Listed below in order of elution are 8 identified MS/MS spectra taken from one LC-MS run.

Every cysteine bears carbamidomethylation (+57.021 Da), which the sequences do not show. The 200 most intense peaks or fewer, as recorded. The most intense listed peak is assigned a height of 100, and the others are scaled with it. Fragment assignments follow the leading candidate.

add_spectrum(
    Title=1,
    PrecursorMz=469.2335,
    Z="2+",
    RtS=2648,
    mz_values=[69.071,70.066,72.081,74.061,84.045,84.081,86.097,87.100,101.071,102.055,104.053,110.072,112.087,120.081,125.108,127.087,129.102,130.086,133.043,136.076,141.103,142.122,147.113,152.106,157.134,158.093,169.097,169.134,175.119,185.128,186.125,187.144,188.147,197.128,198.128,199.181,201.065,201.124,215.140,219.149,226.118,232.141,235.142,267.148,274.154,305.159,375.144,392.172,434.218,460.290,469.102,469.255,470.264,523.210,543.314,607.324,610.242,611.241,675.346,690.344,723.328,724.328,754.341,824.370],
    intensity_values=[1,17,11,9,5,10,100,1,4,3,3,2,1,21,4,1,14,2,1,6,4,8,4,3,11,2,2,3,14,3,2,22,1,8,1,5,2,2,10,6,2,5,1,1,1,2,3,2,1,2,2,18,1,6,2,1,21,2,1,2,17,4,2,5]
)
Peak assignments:
175.119,y1+ +R
232.141,y2+ +G
392.172,y3+ +C
523.210,y4+ +M
610.242,y5+ +S
723.328,y6+ +L
824.370,y7+ +T
215.140,b2+ +LT
158.093,y1-NH3+
375.144,y3-NH3+
197.128,b2-H2O+
187.144,a2+
201.124,int. LS
74.061,imm. T
86.097,imm. L/I
104.053,imm. M
112.087,imm. R-NH3
133.043,imm. C(cam)
87.100,imm. L/I isotope
188.147,a2+ isotope
611.241,y5+ isotope
724.328,y6+ isotope
Best candidate: LTLSMCGR
Posterior probability: 99%
Next best: n/a
Modified residues: only the fixed ones
Share of listed intensity explained: 55%
Bond coverage: 7 of 7
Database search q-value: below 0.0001
Precursor neutral mass: 936.452 Da

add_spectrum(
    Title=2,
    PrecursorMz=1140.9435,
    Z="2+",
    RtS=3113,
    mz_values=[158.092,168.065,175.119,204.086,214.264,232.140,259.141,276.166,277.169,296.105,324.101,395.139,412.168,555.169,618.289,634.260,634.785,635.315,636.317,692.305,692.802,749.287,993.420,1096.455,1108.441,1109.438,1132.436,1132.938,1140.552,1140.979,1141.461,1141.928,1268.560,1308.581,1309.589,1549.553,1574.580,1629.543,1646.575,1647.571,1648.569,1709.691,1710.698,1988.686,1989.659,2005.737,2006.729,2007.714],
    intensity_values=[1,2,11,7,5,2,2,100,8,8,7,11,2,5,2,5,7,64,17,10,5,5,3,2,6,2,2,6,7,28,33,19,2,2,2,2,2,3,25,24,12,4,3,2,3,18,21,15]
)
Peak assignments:
175.119,y1+ +R
276.166,y2+ +T
635.315,y5+ +PFD
1268.560,y10+
634.785,y10++
692.305,y11++ +D
324.101,b2+ +CY
395.139,b3+ +A
555.169,b4+ +C
1646.575,b13+
2005.737,b16+ +PFD
158.092,y1-NH3+
259.141,y2-NH3+
618.289,y5-NH3+
1709.691,y14-NH3+
1629.543,b13-NH3+
1988.686,b16-NH3+
296.105,a2+
1132.436,parent-NH3++
277.169,y2+ isotope
636.317,y5+ isotope
692.802,y11++ isotope
1647.571,b13+ isotope
1648.569,b13+ 2nd isotope
1710.698,y14-NH3+ isotope
2006.729,b16+ isotope
Best candidate: CYACPMDDTTCRDPFDTR
Posterior probability: 90%
Next best: n/a
Modified residues: only the fixed ones
Share of listed intensity explained: 70%
Bond coverage: 8 of 17
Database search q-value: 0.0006
Precursor neutral mass: 2279.872 Da

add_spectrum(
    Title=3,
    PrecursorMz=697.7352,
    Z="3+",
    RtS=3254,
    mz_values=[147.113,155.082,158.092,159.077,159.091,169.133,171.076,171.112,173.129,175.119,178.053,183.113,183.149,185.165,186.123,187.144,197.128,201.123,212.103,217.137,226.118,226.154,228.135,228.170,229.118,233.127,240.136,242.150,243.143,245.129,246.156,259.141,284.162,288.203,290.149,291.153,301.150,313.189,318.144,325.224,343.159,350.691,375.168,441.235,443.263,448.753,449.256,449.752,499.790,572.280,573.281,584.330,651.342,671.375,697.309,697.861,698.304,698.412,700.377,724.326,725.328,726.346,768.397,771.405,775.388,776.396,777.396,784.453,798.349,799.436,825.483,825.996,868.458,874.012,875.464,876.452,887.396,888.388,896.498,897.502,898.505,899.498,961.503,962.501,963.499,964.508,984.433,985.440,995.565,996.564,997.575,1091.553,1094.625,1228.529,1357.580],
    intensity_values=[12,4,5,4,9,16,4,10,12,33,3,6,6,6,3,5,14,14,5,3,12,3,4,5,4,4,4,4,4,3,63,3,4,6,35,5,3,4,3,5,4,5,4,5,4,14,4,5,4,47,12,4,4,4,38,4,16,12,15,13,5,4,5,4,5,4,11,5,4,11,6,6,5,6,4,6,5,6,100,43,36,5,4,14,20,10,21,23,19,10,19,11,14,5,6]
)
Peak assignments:
175.119,y1+ +R
246.156,y2+ +A
572.280,y6+
700.377,y7+ +K
350.691,y7++
799.436,y8+ +V
896.498,y9+ +P
448.753,y9++
995.565,y10+ +V
1094.625,y11+ +V
201.123,b2+ +IS
443.263,b4+ +NK
671.375,b6+ +LD
784.453,b7+ +L
997.575,b9+ +NV
158.092,y1-NH3+
183.113,b2-H2O+
441.235,b8-NH3++
173.129,a2+
155.082,int. PG
169.133,int. VP-CO
197.128,int. VP
212.103,int. PGG
226.154,int. KP
228.135,int. LN
228.170,int. VK
229.118,int. LD
243.143,int. NK
313.189,int. NVV
325.224,int. PVK
343.159,int. DLN
449.256,y9++ isotope
573.281,y6+ isotope
897.502,y9+ isotope
898.505,y9+ 2nd isotope
996.564,y10+ isotope
Best candidate: ISNKLDLNVVVPVKPGGDAR
Posterior probability: 99%
Next best: n/a
Modified residues: none
Share of listed intensity explained: 55%
Bond coverage: 12 of 19
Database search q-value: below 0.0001
Precursor neutral mass: 2090.184 Da

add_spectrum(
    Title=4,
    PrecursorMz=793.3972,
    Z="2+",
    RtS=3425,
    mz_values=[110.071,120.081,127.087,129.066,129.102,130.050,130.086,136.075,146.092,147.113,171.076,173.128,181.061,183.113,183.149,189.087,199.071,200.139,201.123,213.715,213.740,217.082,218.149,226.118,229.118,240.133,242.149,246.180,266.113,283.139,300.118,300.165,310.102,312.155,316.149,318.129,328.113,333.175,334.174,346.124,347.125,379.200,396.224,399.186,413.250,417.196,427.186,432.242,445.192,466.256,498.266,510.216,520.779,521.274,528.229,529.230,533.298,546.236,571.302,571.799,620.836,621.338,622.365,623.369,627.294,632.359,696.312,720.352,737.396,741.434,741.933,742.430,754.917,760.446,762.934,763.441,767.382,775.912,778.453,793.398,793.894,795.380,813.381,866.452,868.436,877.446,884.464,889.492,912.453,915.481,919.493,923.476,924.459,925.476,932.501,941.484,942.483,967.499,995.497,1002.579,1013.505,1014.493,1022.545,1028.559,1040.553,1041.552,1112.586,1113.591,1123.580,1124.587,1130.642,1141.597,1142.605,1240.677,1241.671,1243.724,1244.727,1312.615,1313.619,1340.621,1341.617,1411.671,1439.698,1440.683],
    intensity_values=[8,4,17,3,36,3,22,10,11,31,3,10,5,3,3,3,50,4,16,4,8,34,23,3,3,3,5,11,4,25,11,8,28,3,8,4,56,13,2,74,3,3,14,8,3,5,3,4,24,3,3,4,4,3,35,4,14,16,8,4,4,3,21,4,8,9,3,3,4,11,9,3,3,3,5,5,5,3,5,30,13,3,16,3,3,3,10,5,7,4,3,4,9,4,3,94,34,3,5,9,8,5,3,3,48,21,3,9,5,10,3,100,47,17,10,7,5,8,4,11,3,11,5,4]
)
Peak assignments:
147.113,y1+ +K
246.180,y2+ +V
622.365,y5+ +RGY
737.396,y6+ +D
884.464,y7+ +F
941.484,y8+ +G
1040.553,y9+ +V
520.779,y9++
1141.597,y10+ +T
571.302,y10++
1240.677,y11+ +V
620.836,y11++
130.050,b1+ +[Acetyl]-S
217.082,b2+ +S
346.124,b3+ +E
445.192,b4+ +V
546.236,b5+ +T
1340.621,b12+
1439.698,b13+ +V
720.352,b13++
129.102,y1-H2O+
130.086,y1-NH3+
866.452,y7-H2O+
923.476,y8-H2O+
924.459,y8-NH3+
1022.545,y9-H2O+
1123.580,y10-H2O+
1124.587,y10-NH3+
199.071,b2-H2O+
328.113,b3-H2O+
427.186,b4-H2O+
528.229,b5-H2O+
627.294,b6-H2O+
189.087,a2+
318.129,a3+
417.196,a4+
1312.615,a12+
793.398,parent++
173.128,int. VT-CO
183.113,int. VT-H2O
201.123,int. VT
229.118,int. EV
316.149,int. SEV
120.081,imm. F
136.075,imm. Y
347.125,b3+ isotope
529.230,b5-H2O+ isotope
571.799,y10++ isotope
621.338,y11++ isotope
623.369,y5+ isotope
793.894,parent++ isotope
942.483,y8+ isotope
1041.552,y9+ isotope
1142.605,y10+ isotope
1241.671,y11+ isotope
1313.619,a12+ isotope
1341.617,b12+ isotope
Best candidate: [Acetyl]-SSEVTVGFDRGYVK
Posterior probability: 99%
Next best: n/a
Modified residues: acetylation on the N-terminus
Share of listed intensity explained: 70%
Bond coverage: 11 of 13
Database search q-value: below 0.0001
Precursor neutral mass: 1584.780 Da

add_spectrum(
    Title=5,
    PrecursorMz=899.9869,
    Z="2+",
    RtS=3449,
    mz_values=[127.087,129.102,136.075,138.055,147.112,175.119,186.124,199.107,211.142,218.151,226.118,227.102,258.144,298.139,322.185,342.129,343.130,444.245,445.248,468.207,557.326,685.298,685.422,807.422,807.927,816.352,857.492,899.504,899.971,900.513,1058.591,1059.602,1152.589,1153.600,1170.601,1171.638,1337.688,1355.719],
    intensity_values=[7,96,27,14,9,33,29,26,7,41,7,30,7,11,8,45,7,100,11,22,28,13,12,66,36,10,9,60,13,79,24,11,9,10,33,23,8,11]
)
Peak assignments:
147.112,y1+ +K
218.151,y2+ +A
444.245,y4+ +PE
557.326,y5+ +L
685.422,y6+ +K
1058.591,y9+ +EML
807.422,y14++
186.124,b2+ +GK
1355.719,b12+
129.102,y1-H2O+
199.107,int. PE-CO
211.142,int. LP
227.102,int. PE
298.139,int. PEA
342.129,int. PED
685.298,int. PEDTLE
343.130,int. PED isotope
445.248,y4+ isotope
807.927,y14++ isotope
1059.602,y9+ isotope
Best candidate: GKPEDTLEMLKLPEAK
Posterior probability: 90%
Next best: n/a
Modified residues: none
Share of listed intensity explained: 62%
Bond coverage: 7 of 15
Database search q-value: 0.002
Precursor neutral mass: 1797.959 Da

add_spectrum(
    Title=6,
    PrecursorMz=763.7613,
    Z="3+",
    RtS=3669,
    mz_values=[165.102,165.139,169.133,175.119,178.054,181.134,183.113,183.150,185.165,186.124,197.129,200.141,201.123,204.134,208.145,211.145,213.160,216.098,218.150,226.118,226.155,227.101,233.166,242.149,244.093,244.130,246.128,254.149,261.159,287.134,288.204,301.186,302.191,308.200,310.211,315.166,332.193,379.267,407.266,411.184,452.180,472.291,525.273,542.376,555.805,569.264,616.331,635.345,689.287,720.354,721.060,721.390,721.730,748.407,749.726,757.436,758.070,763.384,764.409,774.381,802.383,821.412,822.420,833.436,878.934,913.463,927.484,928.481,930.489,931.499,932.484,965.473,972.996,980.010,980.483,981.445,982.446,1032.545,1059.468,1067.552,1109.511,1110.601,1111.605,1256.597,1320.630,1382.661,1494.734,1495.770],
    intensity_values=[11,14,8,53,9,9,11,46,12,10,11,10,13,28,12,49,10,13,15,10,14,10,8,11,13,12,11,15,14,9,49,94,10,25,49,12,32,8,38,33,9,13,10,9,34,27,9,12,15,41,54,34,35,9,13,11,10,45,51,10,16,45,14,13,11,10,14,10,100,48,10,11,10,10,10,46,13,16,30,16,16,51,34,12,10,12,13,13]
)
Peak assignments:
218.150,y2+ +AK
332.193,y3+ +N
720.354,y7+
833.436,y8+ +I
930.489,y9+ +P
1067.552,y10+ +H
1494.734,y14+
821.412,y15++ +F
927.484,y17++ +VI
1032.545,y19++ +PL
721.060,y20+++ +P
226.155,b2+ +KP
200.141,y2-H2O+
201.123,y2-NH3+
315.166,y3-NH3+
913.463,y9-NH3+
525.273,y10-H2O++
208.145,b2-H2O+
758.070,parent-NH3+++
308.200,int. PPL
310.211,int. PLV
407.266,int. PPLV
721.390,y20+++ isotope
721.730,y20+++ 2nd isotope
931.499,y9+ isotope
Best candidate: KPPLVIFLAQDHPIGTTENAK
Posterior probability: 99%
Next best: n/a
Modified residues: none
Share of listed intensity explained: 36%
Bond coverage: 11 of 20
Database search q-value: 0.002
Precursor neutral mass: 2288.262 Da

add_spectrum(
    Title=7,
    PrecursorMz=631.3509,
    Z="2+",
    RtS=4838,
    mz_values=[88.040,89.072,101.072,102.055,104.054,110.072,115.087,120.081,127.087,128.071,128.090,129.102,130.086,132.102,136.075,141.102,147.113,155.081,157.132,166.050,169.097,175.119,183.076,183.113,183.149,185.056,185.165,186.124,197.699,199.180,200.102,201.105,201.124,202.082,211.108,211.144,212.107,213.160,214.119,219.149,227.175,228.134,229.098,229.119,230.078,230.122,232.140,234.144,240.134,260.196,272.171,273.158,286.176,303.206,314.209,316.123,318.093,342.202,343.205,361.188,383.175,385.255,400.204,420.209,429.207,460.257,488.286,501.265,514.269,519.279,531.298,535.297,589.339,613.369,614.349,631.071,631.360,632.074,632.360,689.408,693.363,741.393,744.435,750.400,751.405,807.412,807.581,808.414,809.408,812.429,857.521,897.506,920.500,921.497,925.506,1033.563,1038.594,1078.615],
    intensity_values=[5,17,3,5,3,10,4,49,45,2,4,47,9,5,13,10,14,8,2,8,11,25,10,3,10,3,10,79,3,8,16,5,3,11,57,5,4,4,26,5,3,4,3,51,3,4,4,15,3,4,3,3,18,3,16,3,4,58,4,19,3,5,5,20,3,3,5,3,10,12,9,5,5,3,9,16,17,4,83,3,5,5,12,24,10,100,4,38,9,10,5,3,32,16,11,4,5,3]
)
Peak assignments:
175.119,y1+ +R
232.140,y2+ +G
535.297,y5+ +GFV
693.363,y7+ +GT
750.400,y8+ +G
807.412,y9+ +G
920.500,y10+ +I
1033.563,y11+ +L
229.119,b2+ +[Acetyl]-SV
342.202,b3+ +L
211.108,b2-H2O+
102.055,a1+
201.124,a2+
314.209,a3+
228.134,int. IGG
361.188,int. GFVG
120.081,imm. F
230.122,b2+ isotope
343.205,b3+ isotope
751.405,y8+ isotope
808.414,y9+ isotope
921.497,y10+ isotope
Best candidate: [Acetyl]-SVLIGGGTGFVGR
Posterior probability: 99%
Next best: n/a
Modified residues: acetylation on the N-terminus
Share of listed intensity explained: 41%
Bond coverage: 8 of 12
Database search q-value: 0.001
Precursor neutral mass: 1260.687 Da

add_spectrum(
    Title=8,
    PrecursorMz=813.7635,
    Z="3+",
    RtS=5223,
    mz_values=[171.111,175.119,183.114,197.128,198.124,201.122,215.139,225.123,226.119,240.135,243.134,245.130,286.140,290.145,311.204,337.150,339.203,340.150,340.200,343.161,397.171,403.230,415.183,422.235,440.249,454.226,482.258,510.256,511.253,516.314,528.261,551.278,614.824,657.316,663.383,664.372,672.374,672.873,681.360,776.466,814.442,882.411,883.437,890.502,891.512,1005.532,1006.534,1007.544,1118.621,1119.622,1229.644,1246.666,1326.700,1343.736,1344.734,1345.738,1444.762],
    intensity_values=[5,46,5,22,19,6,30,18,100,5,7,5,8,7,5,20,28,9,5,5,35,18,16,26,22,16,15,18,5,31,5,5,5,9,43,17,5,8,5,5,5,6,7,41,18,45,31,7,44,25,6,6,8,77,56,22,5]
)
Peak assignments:
175.119,y1+ +R
290.145,y2+ +D
403.230,y3+ +I
516.314,y4+ +I
663.383,y5+ +F
776.466,y6+ +L
890.502,y7+ +N
1005.532,y8+ +D
1118.621,y9+ +I
1246.666,y10+ +Q
1343.736,y11+ +P
672.374,y11++
1444.762,y12+ +T
243.134,b2+ +EL
415.183,b4+ +DG
528.261,b5+ +L
657.316,b6+ +E
882.411,b8+ +PQ
1229.644,y10-NH3+
1326.700,y11-NH3+
225.123,b2-H2O+
340.150,b3-H2O+
397.171,b4-H2O+
510.256,b5-H2O+
215.139,a2+
171.111,int. GL
198.124,int. PQ-CO
226.119,int. PQ
286.140,int. LDG
339.203,int. PQI
343.161,int. IDN
440.249,int. PQIT
454.226,int. PQID
681.360,int. PQIDNL
672.873,y11++ isotope
891.512,y7+ isotope
1006.534,y8+ isotope
1007.544,y8+ 2nd isotope
1119.622,y9+ isotope
1344.734,y11+ isotope
1345.738,y11+ 2nd isotope
Best candidate: ELDGLEPQITPQIDNLFIIDR
Posterior probability: 99%
Next best: n/a
Modified residues: none
Share of listed intensity explained: 85%
Bond coverage: 17 of 20
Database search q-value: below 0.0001
Precursor neutral mass: 2438.269 Da

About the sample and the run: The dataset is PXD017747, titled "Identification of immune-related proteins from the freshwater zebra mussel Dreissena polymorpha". The sample material stems from Dreissena polymorpha. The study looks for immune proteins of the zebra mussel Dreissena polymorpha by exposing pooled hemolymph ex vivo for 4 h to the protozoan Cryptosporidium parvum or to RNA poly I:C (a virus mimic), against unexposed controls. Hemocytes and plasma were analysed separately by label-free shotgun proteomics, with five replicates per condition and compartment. The protein sample was treated with trypsin for digestion. Tandem mass spectra were obtained on Q Exactive HF.